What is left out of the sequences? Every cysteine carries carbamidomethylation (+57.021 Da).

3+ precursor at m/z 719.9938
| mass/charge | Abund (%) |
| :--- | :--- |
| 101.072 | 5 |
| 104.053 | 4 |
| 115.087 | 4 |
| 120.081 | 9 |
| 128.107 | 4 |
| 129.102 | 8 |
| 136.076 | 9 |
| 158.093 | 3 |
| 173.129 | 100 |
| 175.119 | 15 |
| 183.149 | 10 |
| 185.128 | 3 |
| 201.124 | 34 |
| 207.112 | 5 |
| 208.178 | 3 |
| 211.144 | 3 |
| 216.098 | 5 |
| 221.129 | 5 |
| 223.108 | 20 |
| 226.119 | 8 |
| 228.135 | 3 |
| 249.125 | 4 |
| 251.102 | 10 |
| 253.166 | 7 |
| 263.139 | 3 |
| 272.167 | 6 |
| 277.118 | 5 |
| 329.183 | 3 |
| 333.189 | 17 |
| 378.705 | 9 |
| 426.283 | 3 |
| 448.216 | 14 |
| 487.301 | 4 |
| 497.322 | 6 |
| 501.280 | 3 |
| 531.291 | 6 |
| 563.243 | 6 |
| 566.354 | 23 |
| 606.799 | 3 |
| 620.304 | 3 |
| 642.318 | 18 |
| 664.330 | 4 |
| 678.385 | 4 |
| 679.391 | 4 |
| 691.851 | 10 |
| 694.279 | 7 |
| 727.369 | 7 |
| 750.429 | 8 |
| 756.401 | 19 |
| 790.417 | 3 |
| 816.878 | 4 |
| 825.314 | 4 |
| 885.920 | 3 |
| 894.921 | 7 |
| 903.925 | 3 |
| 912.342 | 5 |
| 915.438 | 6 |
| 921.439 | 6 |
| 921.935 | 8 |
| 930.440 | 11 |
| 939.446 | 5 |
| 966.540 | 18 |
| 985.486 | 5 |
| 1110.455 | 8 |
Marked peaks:
- y1, 175.119
- y3, 333.189
- y4, 448.216
- y5, 563.243
- y6, 694.279
- y10, 1110.455
- b2, 201.124
- b4, 329.183
- y1-NH3, 158.093
- y4-NH3^2+, 216.098
- y15-H3PO4^2+, 816.878
- y17-H3PO4^2+, 894.921
- y18-H3PO4^2+, 930.440
- a2, 173.129
- LA internal, 185.128
- AGV internal, 228.135
- GVLR internal, 426.283
- imm. M, 104.053
Likeliest peptide: SLAGVLRPSS(ph)PTSMMDDSAR (0.85); SLAGVLRPS(ph)SPTSMMDDSAR (0.15)
PTMs: phosphorylation on S10; Matched intensity: 43%

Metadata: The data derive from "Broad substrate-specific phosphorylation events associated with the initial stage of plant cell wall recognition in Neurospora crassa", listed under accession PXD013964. In terms of species, the sample is from Neurospora crassa. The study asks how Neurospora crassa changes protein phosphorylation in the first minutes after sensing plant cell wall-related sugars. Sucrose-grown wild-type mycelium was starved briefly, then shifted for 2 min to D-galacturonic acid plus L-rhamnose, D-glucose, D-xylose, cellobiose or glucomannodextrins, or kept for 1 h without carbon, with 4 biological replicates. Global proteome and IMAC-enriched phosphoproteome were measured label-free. Recorded for this sample: strain: FGSC 2489; genotype: wild type; medium: Vogel's salts, pre-grown on 2% sucrose; treatment: glucomannodextrins; dose: 2 mM; time: 2 minute; extract: IMAC phosphopeptide enrichment. MS used: Q Exactive.